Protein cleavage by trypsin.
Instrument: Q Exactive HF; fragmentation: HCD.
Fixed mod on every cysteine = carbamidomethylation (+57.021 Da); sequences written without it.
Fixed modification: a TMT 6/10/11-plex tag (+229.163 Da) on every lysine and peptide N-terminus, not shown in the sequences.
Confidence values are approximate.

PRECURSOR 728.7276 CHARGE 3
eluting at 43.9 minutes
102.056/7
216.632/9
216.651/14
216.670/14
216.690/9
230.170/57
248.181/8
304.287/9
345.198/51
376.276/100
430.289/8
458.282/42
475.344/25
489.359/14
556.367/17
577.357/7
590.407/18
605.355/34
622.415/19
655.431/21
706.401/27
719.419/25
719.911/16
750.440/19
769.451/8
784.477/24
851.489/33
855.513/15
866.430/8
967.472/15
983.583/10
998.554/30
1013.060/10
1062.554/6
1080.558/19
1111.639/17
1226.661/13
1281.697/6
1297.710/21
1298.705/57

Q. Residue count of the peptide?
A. 15 residues long.

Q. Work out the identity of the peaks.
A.
mz,ion
376.276,y1
475.344,y2
622.415,y3
769.451,y4
556.367,b3
655.431,b4
784.477,b5
855.513,b6
983.583,b7
102.056,Imm-E
230.170,intact tag

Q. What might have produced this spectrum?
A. VLNVEAQSTDEM[Oxidation]FVK - 99%
Likely interfering peptide: DLFTCTIK [z=2] - b2 458.282, y2 489.359, y3 590.407, b4 706.401, y4 750.440, y5 851.489, b5 866.430, b6 967.472, y6 998.554, b7 1080.558, y7 1111.639